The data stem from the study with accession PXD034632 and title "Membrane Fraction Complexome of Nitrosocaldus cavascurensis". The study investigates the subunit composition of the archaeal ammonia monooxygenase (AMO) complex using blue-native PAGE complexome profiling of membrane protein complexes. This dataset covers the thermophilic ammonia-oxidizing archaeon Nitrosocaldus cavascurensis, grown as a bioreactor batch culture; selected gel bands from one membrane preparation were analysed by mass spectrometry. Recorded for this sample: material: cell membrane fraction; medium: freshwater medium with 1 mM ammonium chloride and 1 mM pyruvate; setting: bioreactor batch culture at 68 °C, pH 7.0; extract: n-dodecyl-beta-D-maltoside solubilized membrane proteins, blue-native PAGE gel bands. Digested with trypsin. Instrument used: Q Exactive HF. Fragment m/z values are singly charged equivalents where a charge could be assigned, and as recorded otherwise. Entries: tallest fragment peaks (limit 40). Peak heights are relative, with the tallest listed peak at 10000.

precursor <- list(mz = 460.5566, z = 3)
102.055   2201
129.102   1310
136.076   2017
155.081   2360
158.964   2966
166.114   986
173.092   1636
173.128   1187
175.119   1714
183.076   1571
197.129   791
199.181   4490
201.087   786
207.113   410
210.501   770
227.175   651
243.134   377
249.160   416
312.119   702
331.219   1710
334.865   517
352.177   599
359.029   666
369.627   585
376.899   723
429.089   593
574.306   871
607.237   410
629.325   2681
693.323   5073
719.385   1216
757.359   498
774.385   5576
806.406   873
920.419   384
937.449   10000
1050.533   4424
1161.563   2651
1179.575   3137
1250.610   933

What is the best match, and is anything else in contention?
EAELYAEQDRR
How sure: 99%

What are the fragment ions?
937.449 -> y7, 774.385 -> y6, 1050.533 -> y8, 1179.575 -> y9, 1161.563 -> y9-H2O, 102.055 -> a1, 136.076 -> immonium Y, 175.119 -> y1, 331.219 -> y2, 173.092 -> a2, 183.076 -> b2-H2O, 166.114 -> y2++, 1250.610 -> y10, 574.306 -> y4, 201.087 -> b2, 312.119 -> b3-H2O, 352.177 -> y5++, 757.359 -> y6-NH3, 920.419 -> y7-NH3, 243.134 -> internal-EL

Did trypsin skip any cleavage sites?
1 left uncut: after R10.

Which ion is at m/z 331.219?
Ion y2 is the peak at m/z 331.219: the last 2 residues (RR), charge 1+.

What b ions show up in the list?
b2.